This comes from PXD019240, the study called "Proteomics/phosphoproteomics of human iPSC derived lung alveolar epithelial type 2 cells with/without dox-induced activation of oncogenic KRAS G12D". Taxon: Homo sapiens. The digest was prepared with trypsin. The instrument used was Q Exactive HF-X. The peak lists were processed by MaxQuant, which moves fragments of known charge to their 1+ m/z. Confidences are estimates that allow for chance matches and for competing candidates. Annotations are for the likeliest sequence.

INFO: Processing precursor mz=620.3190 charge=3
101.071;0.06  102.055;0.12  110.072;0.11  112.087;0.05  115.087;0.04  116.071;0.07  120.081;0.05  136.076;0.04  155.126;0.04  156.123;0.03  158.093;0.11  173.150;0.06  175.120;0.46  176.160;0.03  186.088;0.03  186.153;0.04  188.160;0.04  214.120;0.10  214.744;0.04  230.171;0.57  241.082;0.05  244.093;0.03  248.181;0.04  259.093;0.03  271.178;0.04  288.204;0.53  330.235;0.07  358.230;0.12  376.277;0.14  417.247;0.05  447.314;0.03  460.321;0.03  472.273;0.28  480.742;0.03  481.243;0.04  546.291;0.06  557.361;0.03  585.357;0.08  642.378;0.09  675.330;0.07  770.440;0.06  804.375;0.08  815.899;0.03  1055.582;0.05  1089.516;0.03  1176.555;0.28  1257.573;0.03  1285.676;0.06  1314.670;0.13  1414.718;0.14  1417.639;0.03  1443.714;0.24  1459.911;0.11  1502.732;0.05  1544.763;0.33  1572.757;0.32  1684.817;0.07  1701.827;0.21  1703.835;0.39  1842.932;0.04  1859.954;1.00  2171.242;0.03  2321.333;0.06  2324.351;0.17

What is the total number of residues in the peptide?
The peptide has 13 residues.

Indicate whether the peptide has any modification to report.
Yes. On the peptide: a TMT 6/10/11-plex tag on the N-terminus.

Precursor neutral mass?
It comes to 1857.935 Da, via (m/z − 1.00728) × 3.

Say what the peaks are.
175.120 (y1) | 288.204 (y2) | 417.247 (y3) | 546.291 (y4) | 675.330 (y5) | 804.375 (y6) | 480.742 (y7^2+) | 1089.516 (y8) | 358.230 (b1) | 472.273 (b2) | 585.357 (b3) | 642.378 (b4) | 770.440 (b5) | 1055.582 (b7) | 158.093 (y1-NH3) | 271.178 (y2-NH3) | 1257.573 (y10-NH3) | 330.235 (a1) | 557.361 (a3) | 101.071 (Imm-Q) | 102.055 (Imm-E) | 112.087 (Imm-R-NH3) | 230.171 (tag ion)

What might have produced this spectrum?
[TMT6plex]-QNLGQEREEEEIR 0.99

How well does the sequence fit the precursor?
Compared with the calculated m/z (620.3201), the error amounts to -1.7 ppm.

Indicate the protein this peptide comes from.
Centrosome-associated protein CEP250 (CEP250, Q9BV73), residues 2078 to 2090.

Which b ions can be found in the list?
b1, b2, b3, b4, b5 and b7.

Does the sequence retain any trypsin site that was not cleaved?
1 missed, following R7.